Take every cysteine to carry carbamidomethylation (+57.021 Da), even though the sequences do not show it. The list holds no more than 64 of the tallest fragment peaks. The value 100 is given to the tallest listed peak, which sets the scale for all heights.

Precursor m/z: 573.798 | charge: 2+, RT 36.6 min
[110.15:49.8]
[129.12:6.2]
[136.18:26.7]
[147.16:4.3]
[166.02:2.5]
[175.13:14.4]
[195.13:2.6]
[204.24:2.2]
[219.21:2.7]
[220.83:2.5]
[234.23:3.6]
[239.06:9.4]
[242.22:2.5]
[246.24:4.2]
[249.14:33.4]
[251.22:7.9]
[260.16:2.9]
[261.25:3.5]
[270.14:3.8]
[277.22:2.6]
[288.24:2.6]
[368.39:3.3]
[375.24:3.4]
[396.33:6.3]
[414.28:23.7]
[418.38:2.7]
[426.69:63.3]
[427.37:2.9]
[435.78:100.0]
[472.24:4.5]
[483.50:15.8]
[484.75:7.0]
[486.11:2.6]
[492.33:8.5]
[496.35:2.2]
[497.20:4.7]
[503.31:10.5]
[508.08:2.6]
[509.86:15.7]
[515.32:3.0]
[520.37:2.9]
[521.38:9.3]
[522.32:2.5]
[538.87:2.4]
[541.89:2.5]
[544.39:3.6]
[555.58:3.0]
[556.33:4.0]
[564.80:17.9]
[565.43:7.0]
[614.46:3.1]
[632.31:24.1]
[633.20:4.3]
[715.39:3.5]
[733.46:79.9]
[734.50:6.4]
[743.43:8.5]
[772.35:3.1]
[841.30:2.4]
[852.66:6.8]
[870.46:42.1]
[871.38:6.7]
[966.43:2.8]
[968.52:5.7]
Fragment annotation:
175.13	y1
288.24	y2
375.24	y3
503.31	y4
632.31	y5
733.46	y6
870.46	y7
435.78	y7++
492.33	y8++
277.22	b2
414.28	b3
515.32	b4
772.35	b6
715.39	y6-H2O
426.69	y7-H2O++
483.50	y8-H2O++
396.33	b3-H2O
497.20	b4-H2O
841.30	b7-H2O
249.14	a2
564.80	precursor-H2O++
110.15	imm(H)
633.20	y5 13C
734.50	y6 13C
871.38	y7 13C
Sequence: YLHTEQSLR
Confidence: 99%
Monoisotopic mass: 1145.5829 Da; Share of listed intensity explained: 73%; Protein match: Uncharacterized protein (SPN3US_0114, G5DEK7); Protein positions: 133-141; Protein's organism: Salmonella phage; Residues whose order the peaks leave open: none

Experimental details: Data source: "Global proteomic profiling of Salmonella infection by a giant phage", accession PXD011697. Material from Salmonella phage SPN3US was analysed. The sample: material: cells; medium: M9CA medium with glucose. Digest: trypsin. Data were collected on Orbitrap Fusion Lumos. Fragments were measured at unit resolution, so match them within 0.5 m/z.